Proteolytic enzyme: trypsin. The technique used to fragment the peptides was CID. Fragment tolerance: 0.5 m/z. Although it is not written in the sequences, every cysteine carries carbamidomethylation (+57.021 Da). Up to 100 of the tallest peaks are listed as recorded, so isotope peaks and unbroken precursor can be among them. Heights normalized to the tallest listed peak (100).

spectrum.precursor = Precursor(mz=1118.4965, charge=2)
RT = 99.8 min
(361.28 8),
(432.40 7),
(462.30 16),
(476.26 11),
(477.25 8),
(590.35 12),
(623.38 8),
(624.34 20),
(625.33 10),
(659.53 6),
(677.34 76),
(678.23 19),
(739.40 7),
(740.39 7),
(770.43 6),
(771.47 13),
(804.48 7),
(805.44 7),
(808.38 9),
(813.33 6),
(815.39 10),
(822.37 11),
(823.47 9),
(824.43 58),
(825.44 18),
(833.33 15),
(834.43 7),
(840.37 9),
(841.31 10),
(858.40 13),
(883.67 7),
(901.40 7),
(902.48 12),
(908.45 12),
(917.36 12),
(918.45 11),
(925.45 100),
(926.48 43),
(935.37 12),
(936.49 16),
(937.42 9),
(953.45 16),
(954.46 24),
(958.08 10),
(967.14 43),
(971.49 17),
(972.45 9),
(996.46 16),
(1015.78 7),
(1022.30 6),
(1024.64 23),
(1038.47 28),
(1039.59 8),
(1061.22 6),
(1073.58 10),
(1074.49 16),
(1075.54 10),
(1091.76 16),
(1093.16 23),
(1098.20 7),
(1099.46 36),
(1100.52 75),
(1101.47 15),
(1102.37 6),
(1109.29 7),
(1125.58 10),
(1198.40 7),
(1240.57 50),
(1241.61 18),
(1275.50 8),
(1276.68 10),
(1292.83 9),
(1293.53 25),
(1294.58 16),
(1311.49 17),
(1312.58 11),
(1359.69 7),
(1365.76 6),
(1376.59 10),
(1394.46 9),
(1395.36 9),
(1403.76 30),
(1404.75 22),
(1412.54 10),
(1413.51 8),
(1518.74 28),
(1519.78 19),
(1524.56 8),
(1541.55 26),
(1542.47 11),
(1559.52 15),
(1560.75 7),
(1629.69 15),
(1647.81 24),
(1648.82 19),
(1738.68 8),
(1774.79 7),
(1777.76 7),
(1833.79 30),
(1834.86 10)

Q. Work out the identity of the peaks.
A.
361.28,y3
462.30,y4
590.35,y5
677.34,y6
824.43,y7
925.45,y8
1038.47,y9
1125.58,y10
1240.57,y11
1403.76,y12
1518.74,y13
1647.81,y14
1833.79,y16
917.36,y16^2
967.14,y17^2
1024.64,y18^2
833.33,b8
996.46,b9
1198.40,b11
1311.49,b12
1412.54,b13
1559.52,b14
1774.79,b16
1629.69,y14-H2O
1293.53,b12-H2O
1394.46,b13-H2O
1541.55,b14-H2O
805.44,a8
815.39,b8-H2O or y14-H2O^2
908.45,y8-NH3 or y16-H2O^2
678.23,y6+i
825.44,y7+i
834.43,b8+i
926.48,y8+i
1039.59,y9+i
1241.61,y11+i
1294.58,b12-H2O+i
1312.58,b12+i
1395.36,b13-H2O+i
1404.75,y12+i
1413.51,b13+i
1519.78,y13+i
1542.47,b14-H2O+i
1648.82,y14+i
1834.86,y16+i

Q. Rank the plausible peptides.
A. STDVGEEDYDSLTFSQTVDK
Chance of being right: 0.99

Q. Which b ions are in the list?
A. b8, b9, b11, b12, b13, b14 and b16.

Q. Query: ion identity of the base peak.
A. The peak at m/z 925.45 is the ion y8, which here means the last 8 residues (TFSQTVDK), charge 1+.

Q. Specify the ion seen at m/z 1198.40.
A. The signal at m/z 1198.40 corresponds to b11, namely the first 11 residues (STDVGEEDYDS), charge 1+.